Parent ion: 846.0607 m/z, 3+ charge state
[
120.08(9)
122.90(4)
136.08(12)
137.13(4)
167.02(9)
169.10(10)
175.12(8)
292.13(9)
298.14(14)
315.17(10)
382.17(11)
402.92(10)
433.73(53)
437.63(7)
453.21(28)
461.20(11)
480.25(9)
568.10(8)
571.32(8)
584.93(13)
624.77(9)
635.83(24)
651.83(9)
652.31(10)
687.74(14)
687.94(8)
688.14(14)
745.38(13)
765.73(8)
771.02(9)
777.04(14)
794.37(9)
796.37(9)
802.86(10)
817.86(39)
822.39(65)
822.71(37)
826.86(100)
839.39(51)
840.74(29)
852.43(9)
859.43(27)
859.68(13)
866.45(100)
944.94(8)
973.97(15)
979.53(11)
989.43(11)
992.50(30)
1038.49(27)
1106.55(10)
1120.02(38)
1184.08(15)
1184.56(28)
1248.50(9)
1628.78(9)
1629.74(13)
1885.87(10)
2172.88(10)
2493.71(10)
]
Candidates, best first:
#1 APEYEDETMTVYQIPIHSEQR | fairly confident, 90%
Elemental formula: C110H166N28O39S
Bond coverage: 8 of 20
Protein: Zinc phosphodiesterase ELAC protein 2 (ELAC2, Q9BQ52)
Position in protein: 170-190
Organism: Homo sapiens
Order not fixed by the main ion series: A1-P2, D6-V11, Y12-Q13, P15-Q20
Peak annotations: 175.12 [y1]; 866.45 [y7]; 433.73 [y7++]; 979.53 [y8]; 635.83 [y10++]; 973.97 [y16++]; 1038.49 [y17++]; 1120.02 [y18++]; 1184.56 [y19++]; 169.10 [b2]; 298.14 [b3]; 461.20 [b4]; 1248.50 [b11-H2O]; 136.08 [imm(Y)]

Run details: The analysed material came from Homo sapiens. Precursor fragmentation: HCD.